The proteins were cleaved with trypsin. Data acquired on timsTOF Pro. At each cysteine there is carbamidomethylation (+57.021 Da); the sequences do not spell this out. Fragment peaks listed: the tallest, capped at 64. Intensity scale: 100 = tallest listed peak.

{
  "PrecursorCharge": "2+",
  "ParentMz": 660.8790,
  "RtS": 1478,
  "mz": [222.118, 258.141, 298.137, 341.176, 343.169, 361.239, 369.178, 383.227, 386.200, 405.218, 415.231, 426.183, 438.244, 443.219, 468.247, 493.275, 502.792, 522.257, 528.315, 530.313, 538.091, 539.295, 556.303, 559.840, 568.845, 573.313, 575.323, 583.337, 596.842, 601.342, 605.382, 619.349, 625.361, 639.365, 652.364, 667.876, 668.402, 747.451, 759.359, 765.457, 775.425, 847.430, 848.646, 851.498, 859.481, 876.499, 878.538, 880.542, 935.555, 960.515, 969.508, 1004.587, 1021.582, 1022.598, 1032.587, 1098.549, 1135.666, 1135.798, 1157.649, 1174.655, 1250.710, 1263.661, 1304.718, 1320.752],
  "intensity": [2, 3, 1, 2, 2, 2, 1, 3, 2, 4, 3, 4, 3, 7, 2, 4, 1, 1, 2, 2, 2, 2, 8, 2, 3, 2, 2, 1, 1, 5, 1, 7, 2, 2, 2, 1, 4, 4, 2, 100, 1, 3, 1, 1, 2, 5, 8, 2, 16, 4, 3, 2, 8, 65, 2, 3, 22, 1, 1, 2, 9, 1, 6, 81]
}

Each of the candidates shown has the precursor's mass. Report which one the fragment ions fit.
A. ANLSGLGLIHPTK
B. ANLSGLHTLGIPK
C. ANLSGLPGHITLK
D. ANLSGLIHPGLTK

Select C (ANLSGLPGHITLK).

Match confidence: secure, 99%
What each peak is: 361.239 = y3, 668.402 = y6, 765.457 = y7, 383.227 = y7^2, 878.538 = y8, 935.555 = y9, 1022.598 = y10, 1135.666 = y11, 625.361 = y12^2, 386.200 = b4, 443.219 = b5, 556.303 = b6, 847.430 = b9, 960.515 = b10, 1174.655 = b12, 747.451 = y7-H2O, 1004.587 = y10-H2O, 502.792 = y10-H2O^2, 369.178 = b4-NH3, 652.364 = precursor-NH3^2, 1320.752 = precursor, 258.141 = LSG internal, 405.218 = LPGH internal, 619.349 = PGHITL internal